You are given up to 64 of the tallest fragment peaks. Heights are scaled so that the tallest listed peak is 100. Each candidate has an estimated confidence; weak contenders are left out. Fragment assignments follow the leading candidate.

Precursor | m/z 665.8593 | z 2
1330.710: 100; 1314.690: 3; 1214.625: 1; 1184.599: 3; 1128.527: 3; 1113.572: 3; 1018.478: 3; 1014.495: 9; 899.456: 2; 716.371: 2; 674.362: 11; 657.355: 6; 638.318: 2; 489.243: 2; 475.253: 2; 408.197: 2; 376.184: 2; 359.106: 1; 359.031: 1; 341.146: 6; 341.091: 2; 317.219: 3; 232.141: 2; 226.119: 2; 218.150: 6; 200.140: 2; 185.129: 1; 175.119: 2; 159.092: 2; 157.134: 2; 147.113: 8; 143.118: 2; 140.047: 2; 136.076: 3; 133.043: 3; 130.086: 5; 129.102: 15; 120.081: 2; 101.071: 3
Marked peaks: 147.113: y1 +K | 218.150: y2 +A | 317.219: y3 +V | 657.355: y6 +PQD | 674.362: b5 | 899.456: b7 +PQ | 1014.495: b8 +D | 1113.572: b9 +V | 1184.599: b10 +A | 129.102: y1-H2O | 130.086: y1-NH3 | 200.140: y2-H2O | 1330.710: precursor | 341.146: int. PQD | 101.071: imm. Q | 120.081: imm. F
Matches:
  REIFQPQDVAK 0.99
Modified residues: none
Molecular formula: C59H95N17O18
Precursor error: -0.0 ppm
Intensity explained: 80%
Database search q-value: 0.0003
Residues whose order the peaks leave open: R1-Q5, P6-Q7

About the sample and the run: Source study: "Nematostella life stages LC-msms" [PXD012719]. The sample was prepared from Nematostella vectensis. enzyme=trypsin. Spectra from Q Exactive. The peak lists were processed by MaxQuant, which moves fragments of known charge to their 1+ m/z.